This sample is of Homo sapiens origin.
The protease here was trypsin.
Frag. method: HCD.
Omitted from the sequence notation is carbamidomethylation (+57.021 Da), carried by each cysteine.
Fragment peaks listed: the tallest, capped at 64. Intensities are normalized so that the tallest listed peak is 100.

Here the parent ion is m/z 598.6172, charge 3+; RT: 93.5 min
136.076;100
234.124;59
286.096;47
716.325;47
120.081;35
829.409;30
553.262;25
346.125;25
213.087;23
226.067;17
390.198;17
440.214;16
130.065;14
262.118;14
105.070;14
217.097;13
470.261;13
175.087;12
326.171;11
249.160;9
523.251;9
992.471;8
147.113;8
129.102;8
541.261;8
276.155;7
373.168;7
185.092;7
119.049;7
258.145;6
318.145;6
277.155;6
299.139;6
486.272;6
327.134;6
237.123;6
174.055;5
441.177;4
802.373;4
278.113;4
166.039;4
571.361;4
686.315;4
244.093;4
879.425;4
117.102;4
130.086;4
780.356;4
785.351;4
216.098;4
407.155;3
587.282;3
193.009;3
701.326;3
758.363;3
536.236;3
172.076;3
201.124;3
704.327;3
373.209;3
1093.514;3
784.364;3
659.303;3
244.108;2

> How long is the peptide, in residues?
14 residues long.

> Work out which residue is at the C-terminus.
K, that is, lysine.

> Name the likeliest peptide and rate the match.
- NFPDLNTYIYYNEK (99%)

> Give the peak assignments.
ion	m/z
y1	147.11
y2	276.16
y3	390.20
y4	553.26
y5	716.33
y6	829.41
y7	992.47
y8	1093.51
b2	262.12
b5	587.28
b6	701.33
b7	802.37
y1-H2O	129.10
y1-NH3	130.09
y2-H2O	258.15
y3-NH3	373.17
y4-NH3	536.24
b2-H2O	244.11
b7-H2O	784.36
b7-NH3	785.35
a2	234.12
int(PD-CO)	185.09
int(PD)	213.09
int(NT)	216.10
int(NE)	244.09
int(YI-CO)	249.16
int(YI)	277.16
int(YN)	278.11
int(YY-CO)	299.14
int(PDL)	326.17
int(YY)	327.13
int(YNE)	407.16
int(YIY)	440.21
int(YYN)	441.18
int(TYIY)	541.26
int(PDLNTY)	704.33
Imm-F	120.08
Imm-Y	136.08

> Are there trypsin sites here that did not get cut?
The peptide contains none.

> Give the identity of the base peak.
m/z 136.076, ion Imm-Y, the immonium ion of tyrosine.

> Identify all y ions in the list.
y1, y2, y3, y4, y5, y6, y7 and y8.